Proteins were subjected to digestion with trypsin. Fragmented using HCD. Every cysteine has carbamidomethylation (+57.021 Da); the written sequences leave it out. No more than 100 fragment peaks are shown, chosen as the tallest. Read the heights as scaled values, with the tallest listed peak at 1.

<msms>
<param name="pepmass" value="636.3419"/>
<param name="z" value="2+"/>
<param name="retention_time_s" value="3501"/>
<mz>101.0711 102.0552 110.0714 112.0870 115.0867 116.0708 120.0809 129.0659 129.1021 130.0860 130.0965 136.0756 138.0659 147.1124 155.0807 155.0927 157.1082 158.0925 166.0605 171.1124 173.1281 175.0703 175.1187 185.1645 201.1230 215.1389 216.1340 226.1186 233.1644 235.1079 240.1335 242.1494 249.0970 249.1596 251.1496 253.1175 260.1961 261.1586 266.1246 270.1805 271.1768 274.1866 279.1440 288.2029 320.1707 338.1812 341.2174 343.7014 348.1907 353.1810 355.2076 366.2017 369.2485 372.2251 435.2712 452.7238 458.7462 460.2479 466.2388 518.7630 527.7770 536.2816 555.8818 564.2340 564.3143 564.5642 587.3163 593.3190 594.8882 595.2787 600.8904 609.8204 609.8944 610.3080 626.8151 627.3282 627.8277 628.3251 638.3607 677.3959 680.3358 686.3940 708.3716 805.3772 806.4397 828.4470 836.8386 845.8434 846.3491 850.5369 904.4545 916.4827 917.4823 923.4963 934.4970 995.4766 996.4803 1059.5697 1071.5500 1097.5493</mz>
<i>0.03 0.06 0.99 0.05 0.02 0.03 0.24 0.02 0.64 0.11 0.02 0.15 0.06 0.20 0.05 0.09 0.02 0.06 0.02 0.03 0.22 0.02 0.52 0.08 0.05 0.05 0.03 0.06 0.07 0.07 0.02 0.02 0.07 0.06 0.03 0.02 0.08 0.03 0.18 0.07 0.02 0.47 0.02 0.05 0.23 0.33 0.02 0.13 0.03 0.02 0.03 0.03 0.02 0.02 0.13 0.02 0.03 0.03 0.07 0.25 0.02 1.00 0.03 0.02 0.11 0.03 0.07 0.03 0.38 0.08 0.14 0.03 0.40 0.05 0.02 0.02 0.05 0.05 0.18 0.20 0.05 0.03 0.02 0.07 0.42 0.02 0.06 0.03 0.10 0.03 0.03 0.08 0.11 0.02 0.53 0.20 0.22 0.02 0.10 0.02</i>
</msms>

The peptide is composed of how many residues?
Residues: 10.

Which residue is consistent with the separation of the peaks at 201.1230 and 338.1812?
The separation is 137.0582, consistent with histidine (H) at residue mass 137.0589.

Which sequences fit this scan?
{"SLHQELEFLR": 0.99}

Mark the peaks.
imm. Q 101.0711
imm. E 102.0552
imm. H 110.0714
imm. R-NH3 112.0870
imm. F 120.0809
y(1)-H2O 157.1082
y(1)-NH3 158.0925
a(2) 173.1281
y(1) 175.1187
b(2) 201.1230
internal FL-CO 233.1644
internal LH 251.1496
internal FL 261.1586
internal HQ 266.1246
y(2)-NH3 271.1768
y(2) 288.2029
b(3)-H2O 320.1707
b(3) 338.1812
y(3) 435.2712
y(7)-H2O^2 458.7462
b(4) 466.2388
y(8)^2 536.2816
y(4) 564.3143
b(5) 595.2787
precursor-H2O^2 627.3282
precursor-NH3^2 627.8277
precursor-NH3^2 iso1 628.3251
y(5) 677.3959
b(6) 708.3716
y(6) 806.4397
y(7)-H2O 916.4827
y(7) 934.4970
y(8) 1071.5500
b(9) 1097.5493

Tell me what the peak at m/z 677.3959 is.
Peak at m/z 677.3959, assigned y(5): the last 5 residues (LEFLR), charge 1+.

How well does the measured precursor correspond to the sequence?
That is an error of +1.8 ppm, since the calculated m/z is 636.3408.